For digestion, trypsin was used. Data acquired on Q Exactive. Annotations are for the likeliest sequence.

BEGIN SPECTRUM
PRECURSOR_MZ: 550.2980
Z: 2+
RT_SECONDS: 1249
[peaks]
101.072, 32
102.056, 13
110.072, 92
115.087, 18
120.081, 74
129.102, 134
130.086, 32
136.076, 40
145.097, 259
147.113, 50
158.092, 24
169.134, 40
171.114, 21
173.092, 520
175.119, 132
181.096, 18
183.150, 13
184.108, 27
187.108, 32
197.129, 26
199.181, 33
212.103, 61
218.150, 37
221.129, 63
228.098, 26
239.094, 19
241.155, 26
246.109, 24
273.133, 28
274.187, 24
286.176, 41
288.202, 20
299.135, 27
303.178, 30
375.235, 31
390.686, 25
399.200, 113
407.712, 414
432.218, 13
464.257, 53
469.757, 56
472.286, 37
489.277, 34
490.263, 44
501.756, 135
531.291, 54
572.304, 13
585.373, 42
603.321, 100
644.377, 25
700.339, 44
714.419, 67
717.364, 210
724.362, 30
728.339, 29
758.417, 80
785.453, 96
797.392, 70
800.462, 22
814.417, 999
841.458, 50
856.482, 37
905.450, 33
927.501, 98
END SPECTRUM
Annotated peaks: y1 +R at 175.119; y2 +L at 288.202; y3 +S at 375.235; y4 +N at 489.277; y5 +N at 603.321; y6 +N at 717.364; y7 +P at 814.417; y7²⁺ at 407.712; y8 +L at 927.501; y8²⁺ at 464.257; b2 +TA at 173.092; b3 +L at 286.176; y1-NH3 at 158.092; y6-NH3 at 700.339; y7-NH3 at 797.392; y7-NH3²⁺ at 399.200; a2 at 145.097; int PN-CO at 184.108; int PN at 212.103
Putative peptide: TALPNNNSLR
Probability: 98%
Calculated monoisotopic mass: 1098.5782 Da | Matched intensity: 64% | Observed mass: 1098.581 Da | Stretches of unproven order: T1-A2